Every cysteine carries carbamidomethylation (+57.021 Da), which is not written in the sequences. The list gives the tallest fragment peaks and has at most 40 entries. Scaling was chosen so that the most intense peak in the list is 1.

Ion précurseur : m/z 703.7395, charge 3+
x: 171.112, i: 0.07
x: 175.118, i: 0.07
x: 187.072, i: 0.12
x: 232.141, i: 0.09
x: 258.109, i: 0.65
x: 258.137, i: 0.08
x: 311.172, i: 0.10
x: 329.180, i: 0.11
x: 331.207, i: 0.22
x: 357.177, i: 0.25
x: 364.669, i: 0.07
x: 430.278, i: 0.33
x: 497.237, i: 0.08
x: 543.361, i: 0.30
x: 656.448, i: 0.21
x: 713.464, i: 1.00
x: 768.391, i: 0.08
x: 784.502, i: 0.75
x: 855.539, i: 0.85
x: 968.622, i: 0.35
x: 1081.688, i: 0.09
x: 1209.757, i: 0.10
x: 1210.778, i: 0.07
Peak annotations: 171.11 AV internal, 175.12 y1, 187.07 b2, 232.14 y2, 258.11 b3, 329.18 a4, 331.21 y3, 357.18 b4, 430.28 y4, 543.36 y5, 656.45 y6, 713.46 y7, 784.50 y8, 855.54 y9, 968.62 y10, 1081.69 y11, 1209.76 y13
Candidate: ADAVLSAGNTGALLAAGLLVVGR
Match confidence: almost certain, 99%
Alternatives: none
Molecular formula: C92H161N27O29; Monoisotopic mass: 2108.1954 Da; Matched intensity: 92%; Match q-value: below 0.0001; From protein: Phosphate acyltransferase (plsX, Q8DWL9); Neutral mass: 2108.197 Da; Order taken from the database: A1-D2, L5-T10, G11-A12

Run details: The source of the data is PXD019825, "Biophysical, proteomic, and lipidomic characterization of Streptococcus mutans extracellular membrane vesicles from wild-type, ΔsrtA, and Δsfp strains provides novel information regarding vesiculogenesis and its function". The sample was obtained from Streptococcus mutans serotype C. Experimental condition: material: cytoplasmic membrane; medium: Terleckyj defined medium; genotype: sfp deletion. Cleaved with trypsin. The instrument was Q Exactive HF.